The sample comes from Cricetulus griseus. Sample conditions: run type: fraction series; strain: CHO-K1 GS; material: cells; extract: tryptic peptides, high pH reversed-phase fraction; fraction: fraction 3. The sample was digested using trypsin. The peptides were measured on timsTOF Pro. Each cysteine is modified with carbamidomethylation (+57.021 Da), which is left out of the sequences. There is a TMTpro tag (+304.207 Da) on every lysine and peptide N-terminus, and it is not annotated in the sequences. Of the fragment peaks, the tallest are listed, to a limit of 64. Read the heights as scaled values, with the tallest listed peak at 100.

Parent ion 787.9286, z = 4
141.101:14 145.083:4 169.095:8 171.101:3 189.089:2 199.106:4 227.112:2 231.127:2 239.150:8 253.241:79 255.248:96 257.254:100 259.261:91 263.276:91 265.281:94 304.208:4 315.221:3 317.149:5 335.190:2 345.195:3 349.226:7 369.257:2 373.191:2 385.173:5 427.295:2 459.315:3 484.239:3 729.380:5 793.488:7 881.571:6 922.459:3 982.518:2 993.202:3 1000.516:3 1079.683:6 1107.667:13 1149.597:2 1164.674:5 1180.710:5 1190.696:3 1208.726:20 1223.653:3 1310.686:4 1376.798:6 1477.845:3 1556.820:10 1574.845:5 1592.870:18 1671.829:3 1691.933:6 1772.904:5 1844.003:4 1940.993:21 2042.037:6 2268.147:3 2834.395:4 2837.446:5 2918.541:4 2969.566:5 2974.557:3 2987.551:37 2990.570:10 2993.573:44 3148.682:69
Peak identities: 793.488 -> y4; 1223.653 -> y8; 1310.686 -> y9; 729.380 -> y10^2; 1556.820 -> y11; 1671.829 -> y12; 1772.904 -> y13; 922.459 -> y14^2; 1940.993 -> y15; 2042.037 -> y16; 2268.147 -> y18; 369.257 -> b1^2; 881.571 -> b3; 1107.667 -> b5; 1208.726 -> b6; 1376.798 -> b8; 1477.845 -> b9; 1592.870 -> b10; 1691.933 -> b11; 2974.557 -> b20; 1190.696 -> b6-H2O; 1574.845 -> b10-H2O; 1180.710 -> a6; 3148.682 -> parent
Leading candidate: KGSPETPATDVFSATEEGEKR
Confidence in the match: confident
PTMs: only the fixed ones
Formula: C118[13C]21H225N29[15N]6O46
Precursor mass error: -0.5 ppm
Explained intensity: 23%
Backbone bonds with an ion: 13 of 20
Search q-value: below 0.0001
From protein: 26S proteasome non-ATPase regulatory subunit 12 (Psmd12, G3HCS4)
Residues: 330-350
Organism: Cricetulus griseus
Residues whose order the peaks leave open: G2-S3, P4-E5, A14-E17, G18-K20